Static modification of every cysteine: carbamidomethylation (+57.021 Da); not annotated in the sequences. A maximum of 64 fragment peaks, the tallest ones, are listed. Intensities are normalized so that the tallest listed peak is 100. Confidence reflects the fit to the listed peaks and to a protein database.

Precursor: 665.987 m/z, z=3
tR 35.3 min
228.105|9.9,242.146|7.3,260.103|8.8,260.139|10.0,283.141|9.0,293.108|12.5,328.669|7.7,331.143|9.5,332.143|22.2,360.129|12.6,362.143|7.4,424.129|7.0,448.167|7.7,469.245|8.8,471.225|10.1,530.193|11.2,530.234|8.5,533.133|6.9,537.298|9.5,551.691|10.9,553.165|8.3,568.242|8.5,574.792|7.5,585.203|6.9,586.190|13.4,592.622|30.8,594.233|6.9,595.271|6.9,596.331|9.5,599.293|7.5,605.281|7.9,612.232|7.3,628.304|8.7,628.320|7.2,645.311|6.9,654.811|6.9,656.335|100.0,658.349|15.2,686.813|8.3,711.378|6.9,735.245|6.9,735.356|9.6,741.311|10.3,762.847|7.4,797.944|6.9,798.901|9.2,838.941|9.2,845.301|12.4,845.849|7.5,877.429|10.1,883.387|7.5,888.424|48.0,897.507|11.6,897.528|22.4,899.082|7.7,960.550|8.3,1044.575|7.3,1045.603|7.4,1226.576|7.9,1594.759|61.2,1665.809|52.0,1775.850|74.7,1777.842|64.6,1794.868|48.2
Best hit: AMQAGACDFFIKPASPER
Confidence in the match: probable, 90%
Mods: only the fixed ones
Share of listed intensity explained: 42%
Cleavages seen: 7 of 17
Source protein: DNA-binding transcriptional regulator NtrC (tacA, A0A0H3CC96)
Residues: 93-110
Order taken from the database: A1-Q3, G5-A6, C7-D8, I11-K12, P13-R18
Peak annotations:
228.105|9.9 "n/a",242.146|7.3 "n/a",260.103|8.8 "internal MQ",260.139|10.0 "n/a",283.141|9.0 "n/a",293.108|12.5 "n/a",328.669|7.7 "y6++",331.143|9.5 "b3",332.143|22.2 "n/a",360.129|12.6 "internal AGAC",362.143|7.4 "n/a",424.129|7.0 "n/a",448.167|7.7 "n/a",469.245|8.8 "n/a",471.225|10.1 "y4-NH3",530.193|11.2 "n/a",530.234|8.5 "b6",533.133|6.9 "n/a",537.298|9.5 "n/a",551.691|10.9 "n/a",553.165|8.3 "n/a",568.242|8.5 "n/a",574.792|7.5 "n/a",585.203|6.9 "n/a",586.190|13.4 "n/a",592.622|30.8 "n/a",594.233|6.9 "n/a",595.271|6.9 "n/a",596.331|9.5 "y10++",599.293|7.5 "n/a",605.281|7.9 "n/a",612.232|7.3 "n/a",628.304|8.7 "n/a",628.320|7.2 "n/a",645.311|6.9 "n/a",654.811|6.9 "n/a",656.335|100.0 "y6",658.349|15.2 "n/a",686.813|8.3 "n/a",711.378|6.9 "n/a",735.245|6.9 "n/a",735.356|9.6 "n/a",741.311|10.3 "n/a",762.847|7.4 "n/a",797.944|6.9 "n/a",798.901|9.2 "n/a",838.941|9.2 "n/a",845.301|12.4 "n/a",845.849|7.5 "n/a",877.429|10.1 "n/a",883.387|7.5 "n/a",888.424|48.0 "y16-H2O++",897.507|11.6 "y8",897.528|22.4 "n/a",899.082|7.7 "n/a",960.550|8.3 "n/a",1044.575|7.3 "y9",1045.603|7.4 "n/a",1226.576|7.9 "n/a",1594.759|61.2 "y14",1665.809|52.0 "y15",1775.850|74.7 "y16-H2O",1777.842|64.6 "n/a",1794.868|48.2 "n/a"

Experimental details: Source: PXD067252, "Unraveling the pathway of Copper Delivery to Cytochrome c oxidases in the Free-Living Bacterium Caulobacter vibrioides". Sample origin: Caulobacter vibrioides NA1000. The sample: strain: NA1000; material: whole cells. Digestion of the proteins employed trypsin. Acquired on timsTOF Pro.